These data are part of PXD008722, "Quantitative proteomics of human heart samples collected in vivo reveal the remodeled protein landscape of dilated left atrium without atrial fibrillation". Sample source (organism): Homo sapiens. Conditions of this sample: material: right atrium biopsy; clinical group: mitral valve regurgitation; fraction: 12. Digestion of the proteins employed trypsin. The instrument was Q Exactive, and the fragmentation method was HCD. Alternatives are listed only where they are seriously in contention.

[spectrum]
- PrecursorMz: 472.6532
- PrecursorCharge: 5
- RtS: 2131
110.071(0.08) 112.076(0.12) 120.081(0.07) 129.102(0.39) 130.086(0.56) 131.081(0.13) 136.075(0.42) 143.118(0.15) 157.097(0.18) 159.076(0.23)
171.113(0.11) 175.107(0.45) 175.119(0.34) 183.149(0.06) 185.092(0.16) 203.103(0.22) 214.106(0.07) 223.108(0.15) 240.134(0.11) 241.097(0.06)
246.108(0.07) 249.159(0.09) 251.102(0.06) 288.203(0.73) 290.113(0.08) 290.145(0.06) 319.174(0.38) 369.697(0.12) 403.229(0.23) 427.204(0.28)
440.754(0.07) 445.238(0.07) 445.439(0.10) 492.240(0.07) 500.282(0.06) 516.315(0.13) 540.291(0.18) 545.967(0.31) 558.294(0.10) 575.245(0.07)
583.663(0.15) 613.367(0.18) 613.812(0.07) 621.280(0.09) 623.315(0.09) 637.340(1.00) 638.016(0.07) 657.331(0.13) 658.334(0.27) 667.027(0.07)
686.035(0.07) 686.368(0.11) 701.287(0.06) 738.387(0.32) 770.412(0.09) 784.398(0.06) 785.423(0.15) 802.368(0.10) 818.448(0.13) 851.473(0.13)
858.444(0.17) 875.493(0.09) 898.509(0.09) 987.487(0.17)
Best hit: TTTGSYIANRVTDKLTPIHDR
Probability: 0.99
Modifications: none | Formula: C101H167N31O34 | Precursor error: +0.2 ppm | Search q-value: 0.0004 | Protein: Proteasome subunit beta type-6 (PSMB6, P28072) | Location: 54-74 | Species: Homo sapiens | Measured neutral mass: 2358.230 Da | Residues whose order the peaks leave open: A8-K14
Labelled peaks: [(110.071, "imm(H)"), (131.081, "internal TG-CO"), (136.075, "imm(Y)"), (159.076, "internal TG"), (175.107, "a2"), (175.119, "y1"), (185.092, "b2-H2O"), (203.103, "b2"), (214.106, "y3++"), (223.108, "internal SY-CO"), (246.108, "internal TGS"), (251.102, "internal SY"), (290.145, "y2"), (319.174, "y5++"), (369.697, "y6++"), (427.204, "y3"), (540.291, "y4"), (545.967, "y14+++"), (583.663, "y15+++"), (637.340, "y5"), (638.016, "y16+++"), (667.027, "y17+++"), (686.035, "y18+++"), (686.368, "y18+++ M+1"), (738.387, "y6"), (818.448, "y14++"), (851.473, "y7")]